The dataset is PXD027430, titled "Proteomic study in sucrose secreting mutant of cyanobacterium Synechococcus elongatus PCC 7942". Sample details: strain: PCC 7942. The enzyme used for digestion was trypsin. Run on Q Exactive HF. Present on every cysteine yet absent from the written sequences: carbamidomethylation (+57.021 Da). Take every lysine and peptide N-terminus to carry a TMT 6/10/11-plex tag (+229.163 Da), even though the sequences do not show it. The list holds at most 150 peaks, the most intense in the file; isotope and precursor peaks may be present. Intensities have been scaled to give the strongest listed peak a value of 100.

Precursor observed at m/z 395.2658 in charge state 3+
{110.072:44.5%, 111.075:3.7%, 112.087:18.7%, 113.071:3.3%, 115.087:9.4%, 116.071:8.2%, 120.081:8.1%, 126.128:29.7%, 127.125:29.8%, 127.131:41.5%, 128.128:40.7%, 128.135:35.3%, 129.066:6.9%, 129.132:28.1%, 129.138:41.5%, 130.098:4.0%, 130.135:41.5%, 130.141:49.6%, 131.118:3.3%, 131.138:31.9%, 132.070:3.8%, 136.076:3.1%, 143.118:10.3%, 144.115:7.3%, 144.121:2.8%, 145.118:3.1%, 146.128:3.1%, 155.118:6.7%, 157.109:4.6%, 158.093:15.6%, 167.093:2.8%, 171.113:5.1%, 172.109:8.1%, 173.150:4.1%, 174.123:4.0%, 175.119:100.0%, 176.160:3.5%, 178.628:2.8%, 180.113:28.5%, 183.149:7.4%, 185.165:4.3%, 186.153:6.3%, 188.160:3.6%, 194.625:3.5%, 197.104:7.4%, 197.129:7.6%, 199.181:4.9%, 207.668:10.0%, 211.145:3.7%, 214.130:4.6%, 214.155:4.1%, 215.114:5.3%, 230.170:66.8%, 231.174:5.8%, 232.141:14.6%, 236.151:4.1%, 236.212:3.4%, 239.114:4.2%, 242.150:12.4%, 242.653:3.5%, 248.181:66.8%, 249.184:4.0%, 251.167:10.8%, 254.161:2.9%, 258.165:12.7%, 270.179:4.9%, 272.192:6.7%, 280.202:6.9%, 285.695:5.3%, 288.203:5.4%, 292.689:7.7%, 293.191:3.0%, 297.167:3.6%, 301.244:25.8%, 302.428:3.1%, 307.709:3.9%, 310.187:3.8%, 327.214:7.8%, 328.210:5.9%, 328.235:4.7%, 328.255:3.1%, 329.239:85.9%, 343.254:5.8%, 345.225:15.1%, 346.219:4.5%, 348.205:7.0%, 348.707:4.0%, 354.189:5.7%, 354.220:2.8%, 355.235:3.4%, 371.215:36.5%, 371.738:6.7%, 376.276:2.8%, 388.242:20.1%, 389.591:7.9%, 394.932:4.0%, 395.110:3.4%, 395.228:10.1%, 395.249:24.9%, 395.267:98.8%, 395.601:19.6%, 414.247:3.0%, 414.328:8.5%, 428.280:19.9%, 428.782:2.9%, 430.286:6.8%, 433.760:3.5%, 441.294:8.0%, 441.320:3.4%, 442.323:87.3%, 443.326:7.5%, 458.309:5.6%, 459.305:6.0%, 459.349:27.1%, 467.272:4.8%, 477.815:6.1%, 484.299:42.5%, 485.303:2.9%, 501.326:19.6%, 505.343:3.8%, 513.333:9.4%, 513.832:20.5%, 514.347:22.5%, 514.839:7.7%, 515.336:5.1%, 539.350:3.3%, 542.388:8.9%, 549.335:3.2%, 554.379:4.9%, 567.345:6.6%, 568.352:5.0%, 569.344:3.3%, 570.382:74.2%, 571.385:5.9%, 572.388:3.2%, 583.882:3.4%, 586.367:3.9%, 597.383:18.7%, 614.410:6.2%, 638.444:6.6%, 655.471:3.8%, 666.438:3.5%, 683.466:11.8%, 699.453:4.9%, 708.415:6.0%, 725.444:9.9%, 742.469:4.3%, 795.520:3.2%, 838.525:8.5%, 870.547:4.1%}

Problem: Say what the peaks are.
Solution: 175.12 [y1 +R], 388.24 [y3 +GR], 194.63 [y3^2], 501.33 [y4 +L], 251.17 [y4^2], 614.41 [y5 +I], 307.71 [y5^2], 742.47 [y6 +Q], 371.74 [y6^2], 428.28 [y7^2 +I], 329.24 [b1 +V], 442.32 [b2 +I], 570.38 [b3 +Q], 683.47 [b4 +I], 505.34 [b7^2 +LGR], 157.11 [y1-H2O], 158.09 [y1-NH3], 371.22 [y3-NH3], 484.30 [y4-NH3], 597.38 [y5-NH3], 725.44 [y6-NH3], 838.53 [y7-NH3], 666.44 [b4-NH3], 301.24 [a1], 414.33 [a2], 542.39 [a3], 655.47 [a4], 389.59 [parent-NH3^3], 395.27 [parent^3], 143.12 [internal-LG-CO], 171.11 [internal-LG], 214.13 [internal-GR], 214.16 [internal-IQ-CO], 242.15 [internal-IQ], 327.21 [internal-LGR], 355.24 [internal-IQI], 112.09 [imm(R-NH3)], 230.17 [tag ion], 126.13 [reporter ion], 127.13 [reporter ion], 127.13 [reporter ion], 128.13 [reporter ion], 128.14 [reporter ion], 129.13 [reporter ion], 129.14 [reporter ion], 130.14 [reporter ion], 130.14 [reporter ion], 131.14 [reporter ion], 144.12 [internal-LG-CO+i], 231.17 [tag ion+i], 395.60 [parent^3+i], 428.78 [y7^2+i], 443.33 [b2+i], 485.30 [y4-NH3+i], 571.39 [b3+i], 572.39 [b3+2i]

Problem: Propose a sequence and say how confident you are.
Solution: VIQILGRR (confidence 99%)

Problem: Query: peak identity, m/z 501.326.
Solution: You are looking at y4 at m/z 501.326, which corresponds to the last 4 residues (LGRR), charge 1+.

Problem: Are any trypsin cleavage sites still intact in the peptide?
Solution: 1, on the C-terminal side of R7.

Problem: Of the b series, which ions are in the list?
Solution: b1, b2, b3, b4 and b7.